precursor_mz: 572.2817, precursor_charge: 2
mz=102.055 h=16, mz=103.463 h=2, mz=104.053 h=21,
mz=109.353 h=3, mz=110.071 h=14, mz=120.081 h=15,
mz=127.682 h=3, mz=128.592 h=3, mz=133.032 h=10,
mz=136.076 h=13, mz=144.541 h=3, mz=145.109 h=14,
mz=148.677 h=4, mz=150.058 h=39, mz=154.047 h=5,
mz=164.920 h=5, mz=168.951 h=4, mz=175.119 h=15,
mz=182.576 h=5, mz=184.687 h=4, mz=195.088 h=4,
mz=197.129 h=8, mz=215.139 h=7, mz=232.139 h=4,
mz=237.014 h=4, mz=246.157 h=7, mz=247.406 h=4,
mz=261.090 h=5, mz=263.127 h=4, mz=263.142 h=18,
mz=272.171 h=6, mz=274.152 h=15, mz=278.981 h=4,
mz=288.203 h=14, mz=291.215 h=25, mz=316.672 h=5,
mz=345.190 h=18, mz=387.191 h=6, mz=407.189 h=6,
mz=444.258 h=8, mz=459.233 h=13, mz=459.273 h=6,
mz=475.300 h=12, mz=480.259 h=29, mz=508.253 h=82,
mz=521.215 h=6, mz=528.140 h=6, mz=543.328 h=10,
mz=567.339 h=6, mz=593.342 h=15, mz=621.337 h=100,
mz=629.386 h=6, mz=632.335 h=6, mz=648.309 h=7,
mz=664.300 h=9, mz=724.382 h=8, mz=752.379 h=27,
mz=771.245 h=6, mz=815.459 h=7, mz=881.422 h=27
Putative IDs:
- (itraq4)-EAYLMELM (prob. 0.99)
Calculated mass: 1142.5474 Da
Bond coverage: 7 of 7
Peaks accounted for:
mz=102.055 h=16 annotation=imm. E, mz=103.463 h=2 annotation=?, mz=104.053 h=21 annotation=imm. M,
mz=109.353 h=3 annotation=?, mz=110.071 h=14 annotation=?, mz=120.081 h=15 annotation=?,
mz=127.682 h=3 annotation=?, mz=128.592 h=3 annotation=?, mz=133.032 h=10 annotation=?,
mz=136.076 h=13 annotation=imm. Y, mz=144.541 h=3 annotation=?, mz=145.109 h=14 annotation=cleaved tag,
mz=148.677 h=4 annotation=?, mz=150.058 h=39 annotation=y1, mz=154.047 h=5 annotation=?,
mz=164.920 h=5 annotation=?, mz=168.951 h=4 annotation=?, mz=175.119 h=15 annotation=?,
mz=182.576 h=5 annotation=?, mz=184.687 h=4 annotation=?, mz=195.088 h=4 annotation=?,
mz=197.129 h=8 annotation=?, mz=215.139 h=7 annotation=?, mz=232.139 h=4 annotation=?,
mz=237.014 h=4 annotation=?, mz=246.157 h=7 annotation=a1, mz=247.406 h=4 annotation=?,
mz=261.090 h=5 annotation=internal ME, mz=263.127 h=4 annotation=?, mz=263.142 h=18 annotation=y2,
mz=272.171 h=6 annotation=?, mz=274.152 h=15 annotation=b1, mz=278.981 h=4 annotation=?,
mz=288.203 h=14 annotation=?, mz=291.215 h=25 annotation=?, mz=316.672 h=5 annotation=?,
mz=345.190 h=18 annotation=b2, mz=387.191 h=6 annotation=?, mz=407.189 h=6 annotation=?,
mz=444.258 h=8 annotation=?, mz=459.233 h=13 annotation=?, mz=459.273 h=6 annotation=?,
mz=475.300 h=12 annotation=?, mz=480.259 h=29 annotation=a3, mz=508.253 h=82 annotation=b3,
mz=521.215 h=6 annotation=?, mz=528.140 h=6 annotation=?, mz=543.328 h=10 annotation=?,
mz=567.339 h=6 annotation=?, mz=593.342 h=15 annotation=a4, mz=621.337 h=100 annotation=b4,
mz=629.386 h=6 annotation=?, mz=632.335 h=6 annotation=?, mz=648.309 h=7 annotation=?,
mz=664.300 h=9 annotation=?, mz=724.382 h=8 annotation=a5, mz=752.379 h=27 annotation=b5,
mz=771.245 h=6 annotation=?, mz=815.459 h=7 annotation=?, mz=881.422 h=27 annotation=b6

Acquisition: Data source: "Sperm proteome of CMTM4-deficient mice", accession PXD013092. The sample was prepared from Mus musculus. Sample details: material: sperm; itraq mix: Cmtm4 knockout and wild type. Enzymatic digestion was performed using trypsin. The spectra were recorded on Q Exactive.